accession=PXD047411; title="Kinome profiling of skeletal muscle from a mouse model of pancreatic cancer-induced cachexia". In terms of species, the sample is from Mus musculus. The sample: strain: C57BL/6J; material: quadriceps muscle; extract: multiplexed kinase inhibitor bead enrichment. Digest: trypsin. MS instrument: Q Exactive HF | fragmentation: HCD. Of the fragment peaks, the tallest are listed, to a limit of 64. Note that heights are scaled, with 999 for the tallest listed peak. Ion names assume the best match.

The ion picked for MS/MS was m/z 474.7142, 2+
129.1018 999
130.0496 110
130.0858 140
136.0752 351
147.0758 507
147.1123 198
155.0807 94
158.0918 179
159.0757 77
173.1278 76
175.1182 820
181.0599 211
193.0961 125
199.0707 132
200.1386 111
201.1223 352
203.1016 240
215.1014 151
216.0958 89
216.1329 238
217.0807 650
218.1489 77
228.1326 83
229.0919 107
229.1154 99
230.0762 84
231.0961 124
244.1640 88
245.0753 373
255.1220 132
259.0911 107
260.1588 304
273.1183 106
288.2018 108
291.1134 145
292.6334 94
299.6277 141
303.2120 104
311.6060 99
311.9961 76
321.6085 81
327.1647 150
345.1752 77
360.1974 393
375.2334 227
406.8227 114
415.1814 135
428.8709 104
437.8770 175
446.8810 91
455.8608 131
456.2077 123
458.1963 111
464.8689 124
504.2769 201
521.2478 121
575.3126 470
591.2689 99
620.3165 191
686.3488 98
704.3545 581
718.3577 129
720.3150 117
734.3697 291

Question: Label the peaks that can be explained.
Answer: y1 175.1182, y2 288.2018, y3 375.2334, y4 504.2769, y5 575.3126, y6 704.3545, b2 245.0753, y1-NH3 158.0918, y6-H2O 686.3488, a2 217.0807

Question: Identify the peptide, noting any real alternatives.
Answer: DEEAESLR
Assignment confidence: 99%